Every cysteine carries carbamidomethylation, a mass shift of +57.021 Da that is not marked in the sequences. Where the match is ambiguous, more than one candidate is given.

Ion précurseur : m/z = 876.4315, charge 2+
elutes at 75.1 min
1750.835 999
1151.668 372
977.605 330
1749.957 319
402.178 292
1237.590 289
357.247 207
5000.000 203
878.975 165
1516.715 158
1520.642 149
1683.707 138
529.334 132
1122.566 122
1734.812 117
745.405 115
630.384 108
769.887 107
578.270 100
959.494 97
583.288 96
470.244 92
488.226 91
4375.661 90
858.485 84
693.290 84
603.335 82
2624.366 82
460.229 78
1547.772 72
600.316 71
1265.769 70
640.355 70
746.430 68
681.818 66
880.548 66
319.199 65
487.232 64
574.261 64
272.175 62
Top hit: TNWLDYDVDTPLTAK (prob. 0.70) or TNWIDYDVDTPLTAK (prob. 0.30)
Leucine and isoleucine cannot be told apart here.
Peak labels (top candidate):
| m/z | ion |
|---|---|
| 402.178 | b3 |
| 1237.590 | y11 |
| 1516.715 | b13-H2O |
| 529.334 | y5 |
| 1122.566 | y10 |
| 745.405 | y7 |
| 630.384 | y6 |
| 959.494 | y9 |
| 319.199 | y3 |

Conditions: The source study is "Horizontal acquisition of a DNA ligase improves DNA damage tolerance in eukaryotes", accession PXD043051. Taxon: Adineta vaga. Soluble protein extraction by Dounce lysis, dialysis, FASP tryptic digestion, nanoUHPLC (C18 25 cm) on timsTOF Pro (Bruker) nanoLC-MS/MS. Sample details: material: whole animal soluble protein extract. Proteins were subjected to digestion with trypsin. Source instrument: timsTOF Pro.